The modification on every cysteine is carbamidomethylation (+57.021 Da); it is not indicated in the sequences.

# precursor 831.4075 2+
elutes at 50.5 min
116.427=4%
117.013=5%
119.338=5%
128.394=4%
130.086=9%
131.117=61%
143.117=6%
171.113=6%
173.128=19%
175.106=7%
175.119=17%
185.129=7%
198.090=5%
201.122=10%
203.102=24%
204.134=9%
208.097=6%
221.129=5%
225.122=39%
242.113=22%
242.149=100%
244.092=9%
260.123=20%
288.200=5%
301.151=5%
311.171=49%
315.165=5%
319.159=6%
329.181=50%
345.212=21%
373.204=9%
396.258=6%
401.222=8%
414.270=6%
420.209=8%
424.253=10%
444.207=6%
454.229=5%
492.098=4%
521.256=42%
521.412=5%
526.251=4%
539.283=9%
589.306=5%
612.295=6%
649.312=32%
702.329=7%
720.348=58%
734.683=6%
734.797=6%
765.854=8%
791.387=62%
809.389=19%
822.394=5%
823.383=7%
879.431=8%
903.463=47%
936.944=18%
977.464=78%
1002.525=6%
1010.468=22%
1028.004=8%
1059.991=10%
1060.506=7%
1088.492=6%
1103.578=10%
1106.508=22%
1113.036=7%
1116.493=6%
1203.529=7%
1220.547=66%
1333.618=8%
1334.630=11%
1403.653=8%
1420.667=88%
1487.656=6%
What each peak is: y2 204.134, y3 319.159, y4 420.209, y5 521.256, y6 649.312, y7 720.348, y8 791.387, y9 977.464, y10 1106.508, y11 1220.547, y12 1333.618, y13 1420.667, b2 242.149, b3 329.181, y1-NH3 130.086, y3-H2O 301.151, y10-H2O 1088.492, y11-NH3 1203.529, y13-NH3 1403.653, y14-H2O++ 765.854, b2-NH3 225.122, b3-H2O 311.171, b4-H2O 424.253, b5-NH3 539.283, p-H2O++ 822.394, int(SI-CO) 173.128, int(TT-CO) 175.106, int(SI) 201.122, int(TT) 203.102, int(NE) 244.092, int(SIN) 315.165, int(SINE) 444.207, y12 M+1 1334.630
Interpretation: LQSINEWAAQTTDGK [99%]
Mods: none | Molecular formula: C71H112N20O26 | Calculated monoisotopic mass: 1660.8057 Da | Cleavages seen: 12 of 14 | From protein: Serpin H1 (SERPINH1, P50454) | Species: Homo sapiens | Observed mass: 1660.800 Da

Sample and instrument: The sample was prepared from Homo sapiens. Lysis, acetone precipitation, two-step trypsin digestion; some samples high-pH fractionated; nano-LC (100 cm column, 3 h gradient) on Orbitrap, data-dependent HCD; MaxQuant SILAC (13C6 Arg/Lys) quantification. Conditions of this sample: strain: HCA2-hTert; material: primary fibroblasts; genotype: ATG5 knockout; treatment: heavy SILAC labeling (13C6 Arg, 13C6 Lys); time: 4 days of labeling; medium: SILAC MEM with 15% dialyzed FBS; setting: confluent quiescent culture; fraction: 8. MS/MS fragmentation: HCD.